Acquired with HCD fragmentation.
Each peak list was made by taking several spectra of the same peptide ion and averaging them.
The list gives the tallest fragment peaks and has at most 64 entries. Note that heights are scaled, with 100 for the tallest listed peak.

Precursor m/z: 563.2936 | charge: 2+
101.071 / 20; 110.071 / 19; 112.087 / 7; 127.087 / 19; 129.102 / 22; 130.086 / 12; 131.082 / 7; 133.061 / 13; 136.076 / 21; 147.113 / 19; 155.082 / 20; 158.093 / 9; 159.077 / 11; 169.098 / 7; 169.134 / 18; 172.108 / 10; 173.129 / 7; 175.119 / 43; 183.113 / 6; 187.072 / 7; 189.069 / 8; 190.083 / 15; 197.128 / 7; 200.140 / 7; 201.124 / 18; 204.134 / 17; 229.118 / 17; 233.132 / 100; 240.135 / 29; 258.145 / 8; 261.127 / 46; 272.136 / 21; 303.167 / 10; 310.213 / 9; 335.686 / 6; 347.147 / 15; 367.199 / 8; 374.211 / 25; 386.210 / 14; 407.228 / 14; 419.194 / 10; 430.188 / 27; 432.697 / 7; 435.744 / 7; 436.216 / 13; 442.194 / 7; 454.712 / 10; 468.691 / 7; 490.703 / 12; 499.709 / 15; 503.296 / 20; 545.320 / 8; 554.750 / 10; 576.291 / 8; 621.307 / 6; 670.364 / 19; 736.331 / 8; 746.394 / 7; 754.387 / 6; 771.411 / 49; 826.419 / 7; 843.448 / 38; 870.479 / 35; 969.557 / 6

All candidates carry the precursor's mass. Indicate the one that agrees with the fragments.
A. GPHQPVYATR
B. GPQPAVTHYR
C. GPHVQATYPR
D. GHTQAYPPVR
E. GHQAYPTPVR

Option B, GPQPAVTHYR. Number of matched b and y ions: 2 for A, 5 for B, 2 for C, 1 for D and 1 for E.

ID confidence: secure, 99%
Ions assigned:
101.071 imm(Q)
110.071 imm(H)
112.087 imm(R-NH3)
127.087 a2+
136.076 imm(Y)
155.082 b2+
158.093 y1-NH3+
175.119 y1+
576.291 y4+
746.394 y6+
826.419 y7-NH3+
843.448 y7+